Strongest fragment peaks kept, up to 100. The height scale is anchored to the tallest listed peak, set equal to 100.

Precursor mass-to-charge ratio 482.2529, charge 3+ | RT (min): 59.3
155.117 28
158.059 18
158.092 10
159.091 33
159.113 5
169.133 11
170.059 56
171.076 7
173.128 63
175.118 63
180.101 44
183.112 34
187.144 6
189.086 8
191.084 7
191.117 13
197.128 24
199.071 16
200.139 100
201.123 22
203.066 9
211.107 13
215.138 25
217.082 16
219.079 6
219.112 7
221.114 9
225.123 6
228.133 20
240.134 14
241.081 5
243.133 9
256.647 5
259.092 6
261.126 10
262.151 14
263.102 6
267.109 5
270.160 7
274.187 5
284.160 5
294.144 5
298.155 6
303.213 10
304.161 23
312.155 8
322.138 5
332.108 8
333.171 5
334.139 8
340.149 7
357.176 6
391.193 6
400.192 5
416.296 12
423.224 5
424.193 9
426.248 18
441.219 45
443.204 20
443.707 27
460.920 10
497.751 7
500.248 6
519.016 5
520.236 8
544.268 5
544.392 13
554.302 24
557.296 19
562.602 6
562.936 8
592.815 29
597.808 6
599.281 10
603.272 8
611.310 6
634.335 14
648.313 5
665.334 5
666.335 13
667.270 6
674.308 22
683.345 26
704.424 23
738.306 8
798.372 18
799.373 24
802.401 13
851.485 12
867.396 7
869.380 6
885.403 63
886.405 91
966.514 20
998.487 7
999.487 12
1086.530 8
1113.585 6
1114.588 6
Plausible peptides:
  LM[+15.9949]AFDFC[+57.0215]KIKR (99%)
Modifications: oxidation on M2 and carbamidomethylation on C7
Backbone bonds with an ion: 10 of 10
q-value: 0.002
Source protein: Clathrin assembly protein AP180 (AP180, Q9U6M6)
Precursor neutral mass: 1443.737 Da
Order not shown by the fragments: none
Peak labels:
200.139 y3-NH3^2
175.118 y1
592.815 y9^2
197.128 b2-CH4SO
704.424 y5
966.514 y7
557.296 y8^2
426.248 y6^2
634.335 y10-CH4SO^2
544.392 y4
666.335 y10^2
416.296 y3
851.485 y6
261.126 b2
158.092 y1-NH3
460.920 p-CH4SO^3
303.213 y2
334.139 internal AFD
1114.588 y8 isotope
1113.585 y8

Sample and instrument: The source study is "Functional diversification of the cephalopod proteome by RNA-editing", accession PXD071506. Species in the dataset: Homo sapiens and Doryteuthis pealeii. Digestion of the proteins employed trypsin. Fragmentation by HCD; spectra measured on Orbitrap Exploris 480.